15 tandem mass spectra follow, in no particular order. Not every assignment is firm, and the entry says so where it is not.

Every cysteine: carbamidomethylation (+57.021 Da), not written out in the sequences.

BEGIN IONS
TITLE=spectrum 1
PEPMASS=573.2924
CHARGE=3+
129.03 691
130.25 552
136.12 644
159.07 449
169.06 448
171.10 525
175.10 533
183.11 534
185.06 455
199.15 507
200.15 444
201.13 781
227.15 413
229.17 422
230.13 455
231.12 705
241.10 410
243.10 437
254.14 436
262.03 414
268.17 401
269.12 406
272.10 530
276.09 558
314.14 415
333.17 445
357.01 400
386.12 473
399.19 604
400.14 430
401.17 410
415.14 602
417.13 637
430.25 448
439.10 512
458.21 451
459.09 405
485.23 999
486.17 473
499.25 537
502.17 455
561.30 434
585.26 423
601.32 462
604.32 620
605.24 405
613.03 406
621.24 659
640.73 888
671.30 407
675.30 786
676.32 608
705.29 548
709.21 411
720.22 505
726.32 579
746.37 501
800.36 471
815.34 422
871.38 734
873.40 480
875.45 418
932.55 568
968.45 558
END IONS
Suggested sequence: GDVSEVQASVAAGIESAK
Confidence: favoured, 80%
Next best: something unlisted, outside chance, 20%
Peak annotations:
272.10 b3
502.17 y11^2
604.32 y6
675.30 y7
746.37 y8
873.40 b9
932.55 y10

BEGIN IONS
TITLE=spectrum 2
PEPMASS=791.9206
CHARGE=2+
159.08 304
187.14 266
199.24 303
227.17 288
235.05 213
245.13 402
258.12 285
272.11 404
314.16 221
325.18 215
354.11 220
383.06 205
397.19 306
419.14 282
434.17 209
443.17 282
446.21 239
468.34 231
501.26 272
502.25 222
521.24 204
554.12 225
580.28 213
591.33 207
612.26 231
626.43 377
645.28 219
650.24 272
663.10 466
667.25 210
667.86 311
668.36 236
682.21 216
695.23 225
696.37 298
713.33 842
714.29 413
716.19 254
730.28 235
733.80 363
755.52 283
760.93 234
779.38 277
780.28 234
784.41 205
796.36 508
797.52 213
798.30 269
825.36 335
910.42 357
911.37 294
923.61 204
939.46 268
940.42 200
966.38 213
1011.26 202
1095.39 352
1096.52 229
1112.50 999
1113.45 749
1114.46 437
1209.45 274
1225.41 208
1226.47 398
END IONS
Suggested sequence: not identified

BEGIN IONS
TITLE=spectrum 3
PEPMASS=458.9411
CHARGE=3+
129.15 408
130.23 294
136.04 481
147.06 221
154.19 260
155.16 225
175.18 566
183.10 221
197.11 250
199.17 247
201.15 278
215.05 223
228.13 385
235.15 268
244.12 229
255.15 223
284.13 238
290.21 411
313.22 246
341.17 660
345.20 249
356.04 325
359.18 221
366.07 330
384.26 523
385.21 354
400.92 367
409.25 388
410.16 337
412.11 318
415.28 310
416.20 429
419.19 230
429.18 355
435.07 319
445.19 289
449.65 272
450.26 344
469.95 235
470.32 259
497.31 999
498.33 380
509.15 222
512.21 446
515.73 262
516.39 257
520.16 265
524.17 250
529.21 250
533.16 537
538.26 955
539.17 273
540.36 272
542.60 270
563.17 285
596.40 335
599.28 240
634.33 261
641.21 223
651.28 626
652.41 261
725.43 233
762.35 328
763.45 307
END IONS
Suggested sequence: no peptide assigned

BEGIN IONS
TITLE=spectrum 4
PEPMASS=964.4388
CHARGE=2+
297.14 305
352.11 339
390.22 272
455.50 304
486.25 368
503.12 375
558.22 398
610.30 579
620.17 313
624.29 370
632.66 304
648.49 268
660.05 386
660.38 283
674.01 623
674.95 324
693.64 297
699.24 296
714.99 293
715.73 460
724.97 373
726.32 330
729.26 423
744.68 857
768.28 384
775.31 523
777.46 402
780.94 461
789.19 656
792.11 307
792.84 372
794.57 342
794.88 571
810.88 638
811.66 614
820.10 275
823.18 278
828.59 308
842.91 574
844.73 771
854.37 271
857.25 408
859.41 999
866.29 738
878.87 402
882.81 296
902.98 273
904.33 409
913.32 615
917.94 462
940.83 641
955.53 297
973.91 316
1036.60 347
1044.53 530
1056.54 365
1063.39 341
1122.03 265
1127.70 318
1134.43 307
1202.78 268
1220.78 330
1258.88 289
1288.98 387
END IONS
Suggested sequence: no confident match

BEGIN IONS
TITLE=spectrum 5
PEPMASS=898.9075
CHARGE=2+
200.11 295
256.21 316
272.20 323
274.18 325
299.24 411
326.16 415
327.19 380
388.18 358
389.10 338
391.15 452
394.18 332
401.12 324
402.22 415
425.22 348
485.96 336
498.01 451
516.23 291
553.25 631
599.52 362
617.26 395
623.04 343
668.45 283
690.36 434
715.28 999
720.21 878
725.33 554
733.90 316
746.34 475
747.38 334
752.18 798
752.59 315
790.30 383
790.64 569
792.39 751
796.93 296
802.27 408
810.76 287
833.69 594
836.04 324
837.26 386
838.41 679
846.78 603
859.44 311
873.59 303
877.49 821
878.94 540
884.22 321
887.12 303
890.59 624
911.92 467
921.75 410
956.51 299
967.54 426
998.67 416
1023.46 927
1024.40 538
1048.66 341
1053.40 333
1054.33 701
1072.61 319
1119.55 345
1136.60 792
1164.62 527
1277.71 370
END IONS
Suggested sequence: no peptide assigned

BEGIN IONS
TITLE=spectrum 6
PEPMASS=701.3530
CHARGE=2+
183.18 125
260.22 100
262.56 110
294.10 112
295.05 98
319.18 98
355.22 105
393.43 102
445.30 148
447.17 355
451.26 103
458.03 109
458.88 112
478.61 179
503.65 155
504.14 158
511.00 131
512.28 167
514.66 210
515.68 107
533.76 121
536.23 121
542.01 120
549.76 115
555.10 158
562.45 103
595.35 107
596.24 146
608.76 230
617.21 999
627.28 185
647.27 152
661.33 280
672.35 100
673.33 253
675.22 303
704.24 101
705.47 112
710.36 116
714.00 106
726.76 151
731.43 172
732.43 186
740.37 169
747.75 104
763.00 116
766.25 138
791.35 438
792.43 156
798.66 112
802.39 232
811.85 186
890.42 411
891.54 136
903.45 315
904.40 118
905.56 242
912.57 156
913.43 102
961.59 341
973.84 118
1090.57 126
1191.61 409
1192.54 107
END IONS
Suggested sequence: none found

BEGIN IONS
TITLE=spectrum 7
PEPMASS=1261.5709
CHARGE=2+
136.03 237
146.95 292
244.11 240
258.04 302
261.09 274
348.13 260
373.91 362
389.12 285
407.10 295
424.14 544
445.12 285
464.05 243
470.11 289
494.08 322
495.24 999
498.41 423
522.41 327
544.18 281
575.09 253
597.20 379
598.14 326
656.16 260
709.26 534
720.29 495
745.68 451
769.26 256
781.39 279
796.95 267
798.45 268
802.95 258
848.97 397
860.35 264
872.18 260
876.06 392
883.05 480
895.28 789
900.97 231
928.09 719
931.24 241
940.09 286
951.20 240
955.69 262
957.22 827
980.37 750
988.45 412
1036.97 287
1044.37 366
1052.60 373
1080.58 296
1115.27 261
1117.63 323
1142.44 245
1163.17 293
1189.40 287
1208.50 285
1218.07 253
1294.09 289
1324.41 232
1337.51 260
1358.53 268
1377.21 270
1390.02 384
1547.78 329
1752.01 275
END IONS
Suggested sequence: no reliable match

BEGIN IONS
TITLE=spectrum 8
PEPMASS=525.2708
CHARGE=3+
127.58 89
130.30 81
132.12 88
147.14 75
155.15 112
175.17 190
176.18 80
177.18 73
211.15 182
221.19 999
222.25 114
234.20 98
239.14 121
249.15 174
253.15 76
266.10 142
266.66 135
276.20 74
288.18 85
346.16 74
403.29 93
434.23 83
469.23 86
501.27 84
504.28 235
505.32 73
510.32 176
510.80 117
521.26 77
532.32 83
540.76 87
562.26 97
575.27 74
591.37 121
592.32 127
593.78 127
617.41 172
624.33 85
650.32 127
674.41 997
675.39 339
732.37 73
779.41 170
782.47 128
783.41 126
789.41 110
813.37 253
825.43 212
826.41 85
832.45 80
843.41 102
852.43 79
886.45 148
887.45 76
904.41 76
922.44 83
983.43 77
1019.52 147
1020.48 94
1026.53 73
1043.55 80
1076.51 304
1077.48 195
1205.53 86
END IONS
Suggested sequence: no confident match

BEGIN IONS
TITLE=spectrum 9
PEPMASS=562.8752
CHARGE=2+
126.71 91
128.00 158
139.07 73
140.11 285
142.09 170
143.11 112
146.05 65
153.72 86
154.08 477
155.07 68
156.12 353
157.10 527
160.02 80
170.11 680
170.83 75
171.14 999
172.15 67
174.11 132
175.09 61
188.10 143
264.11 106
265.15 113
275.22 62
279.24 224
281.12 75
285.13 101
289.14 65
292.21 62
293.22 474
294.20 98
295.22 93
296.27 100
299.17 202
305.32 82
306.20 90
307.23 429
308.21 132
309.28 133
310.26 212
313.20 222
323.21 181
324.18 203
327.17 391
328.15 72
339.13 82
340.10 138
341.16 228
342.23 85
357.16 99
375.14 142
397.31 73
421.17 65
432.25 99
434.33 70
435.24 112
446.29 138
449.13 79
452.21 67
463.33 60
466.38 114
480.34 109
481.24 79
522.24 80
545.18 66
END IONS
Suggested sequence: no reliable match

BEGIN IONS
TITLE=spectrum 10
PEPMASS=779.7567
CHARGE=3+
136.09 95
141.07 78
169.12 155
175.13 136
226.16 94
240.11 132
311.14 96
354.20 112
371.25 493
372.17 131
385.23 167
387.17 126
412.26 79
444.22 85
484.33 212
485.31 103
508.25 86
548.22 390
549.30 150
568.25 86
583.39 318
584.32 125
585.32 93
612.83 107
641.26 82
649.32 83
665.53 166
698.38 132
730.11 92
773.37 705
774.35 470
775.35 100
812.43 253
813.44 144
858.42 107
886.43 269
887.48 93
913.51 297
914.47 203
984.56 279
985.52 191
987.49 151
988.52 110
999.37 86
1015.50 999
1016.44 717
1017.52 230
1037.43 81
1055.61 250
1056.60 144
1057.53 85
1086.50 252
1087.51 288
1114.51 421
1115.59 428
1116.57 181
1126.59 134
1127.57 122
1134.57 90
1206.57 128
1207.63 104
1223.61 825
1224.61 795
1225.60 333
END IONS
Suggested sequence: no confident match

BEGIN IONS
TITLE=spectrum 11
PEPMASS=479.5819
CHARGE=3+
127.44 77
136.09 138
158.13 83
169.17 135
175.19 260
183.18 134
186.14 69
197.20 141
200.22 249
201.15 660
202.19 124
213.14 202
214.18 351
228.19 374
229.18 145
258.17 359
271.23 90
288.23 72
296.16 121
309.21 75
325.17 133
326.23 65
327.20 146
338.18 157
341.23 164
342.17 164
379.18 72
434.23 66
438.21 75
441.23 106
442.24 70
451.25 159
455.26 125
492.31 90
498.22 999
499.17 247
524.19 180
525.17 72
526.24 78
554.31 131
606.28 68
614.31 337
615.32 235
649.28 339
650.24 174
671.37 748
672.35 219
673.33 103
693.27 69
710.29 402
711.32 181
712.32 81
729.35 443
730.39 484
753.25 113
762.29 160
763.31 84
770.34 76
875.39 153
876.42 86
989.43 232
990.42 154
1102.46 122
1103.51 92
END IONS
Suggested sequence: no peptide assigned

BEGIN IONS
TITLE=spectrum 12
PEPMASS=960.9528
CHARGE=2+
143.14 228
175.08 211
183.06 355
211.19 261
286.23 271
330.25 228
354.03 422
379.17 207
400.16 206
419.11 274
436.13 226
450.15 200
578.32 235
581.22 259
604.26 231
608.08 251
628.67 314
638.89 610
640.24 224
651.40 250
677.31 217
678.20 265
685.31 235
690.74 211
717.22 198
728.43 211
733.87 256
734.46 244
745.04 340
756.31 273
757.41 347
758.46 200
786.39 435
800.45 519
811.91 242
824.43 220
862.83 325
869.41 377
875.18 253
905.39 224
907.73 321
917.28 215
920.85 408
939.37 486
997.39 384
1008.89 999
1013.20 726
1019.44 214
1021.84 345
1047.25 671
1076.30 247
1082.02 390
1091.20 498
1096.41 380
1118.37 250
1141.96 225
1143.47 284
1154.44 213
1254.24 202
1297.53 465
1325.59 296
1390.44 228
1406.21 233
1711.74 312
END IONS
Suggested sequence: unassigned

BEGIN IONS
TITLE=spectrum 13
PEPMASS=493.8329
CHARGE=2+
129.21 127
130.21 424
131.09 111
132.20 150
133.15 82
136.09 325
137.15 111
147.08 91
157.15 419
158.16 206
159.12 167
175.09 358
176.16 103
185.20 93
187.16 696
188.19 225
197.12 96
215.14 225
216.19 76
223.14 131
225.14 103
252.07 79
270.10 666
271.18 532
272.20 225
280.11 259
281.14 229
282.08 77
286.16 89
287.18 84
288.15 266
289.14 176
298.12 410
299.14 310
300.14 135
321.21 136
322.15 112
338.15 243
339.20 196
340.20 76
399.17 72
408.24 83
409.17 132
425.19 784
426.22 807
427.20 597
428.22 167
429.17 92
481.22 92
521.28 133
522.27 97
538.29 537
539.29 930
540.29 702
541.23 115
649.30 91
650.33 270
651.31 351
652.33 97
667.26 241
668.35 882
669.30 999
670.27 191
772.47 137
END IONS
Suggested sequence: no peptide assigned

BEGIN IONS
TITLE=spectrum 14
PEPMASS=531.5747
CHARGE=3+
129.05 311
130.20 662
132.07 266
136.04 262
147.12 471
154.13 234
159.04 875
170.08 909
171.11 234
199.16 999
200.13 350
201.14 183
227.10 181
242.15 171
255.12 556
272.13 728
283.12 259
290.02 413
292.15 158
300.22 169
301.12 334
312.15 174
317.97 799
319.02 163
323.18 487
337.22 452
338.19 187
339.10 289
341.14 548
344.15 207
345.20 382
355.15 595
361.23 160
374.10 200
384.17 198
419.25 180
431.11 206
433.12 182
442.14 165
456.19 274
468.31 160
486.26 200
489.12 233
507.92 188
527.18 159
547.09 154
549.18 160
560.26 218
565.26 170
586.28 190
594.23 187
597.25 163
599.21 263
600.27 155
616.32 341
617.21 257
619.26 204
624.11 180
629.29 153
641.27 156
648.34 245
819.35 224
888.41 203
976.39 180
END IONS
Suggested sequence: unidentified

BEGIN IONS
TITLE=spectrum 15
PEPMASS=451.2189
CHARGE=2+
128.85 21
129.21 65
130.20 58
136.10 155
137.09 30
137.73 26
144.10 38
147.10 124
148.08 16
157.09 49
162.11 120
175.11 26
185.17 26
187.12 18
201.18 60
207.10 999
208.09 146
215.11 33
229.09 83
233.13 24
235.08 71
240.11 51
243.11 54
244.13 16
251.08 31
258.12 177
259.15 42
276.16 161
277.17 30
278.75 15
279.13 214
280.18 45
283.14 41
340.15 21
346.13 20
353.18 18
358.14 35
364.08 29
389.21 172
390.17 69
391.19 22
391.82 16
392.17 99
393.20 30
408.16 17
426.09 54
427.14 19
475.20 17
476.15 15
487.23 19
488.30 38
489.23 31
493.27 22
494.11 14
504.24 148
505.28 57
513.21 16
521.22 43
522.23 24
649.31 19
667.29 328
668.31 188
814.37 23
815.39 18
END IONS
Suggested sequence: SFYDLEK
Confidence: probable, 95%
Mods: none | Bonds covered: 6 of 6 | Protein match: Spermatogenesis-associated protein 20-like TRX domain-containing protein (Tery_0863, Q117Q5)
Peak annotations:
136.10 imm. Y
147.10 y1
207.10 a2
235.08 b2
258.12 y2-18
276.16 y2
389.21 y3
504.24 y4
505.28 y4 iso1
513.21 b4
667.29 y5
668.31 y5 iso1
814.37 y6

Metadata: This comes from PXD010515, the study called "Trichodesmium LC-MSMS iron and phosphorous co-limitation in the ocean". The specimen is from Trichodesmium erythraeum IMS101. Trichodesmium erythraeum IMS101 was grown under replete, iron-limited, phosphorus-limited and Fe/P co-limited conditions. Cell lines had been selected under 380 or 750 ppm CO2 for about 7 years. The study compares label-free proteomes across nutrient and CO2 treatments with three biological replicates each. Protein digestion was performed with trypsin. MS used: Orbitrap Fusion. Low-resolution MS/MS; allow 0.5 m/z on fragment masses.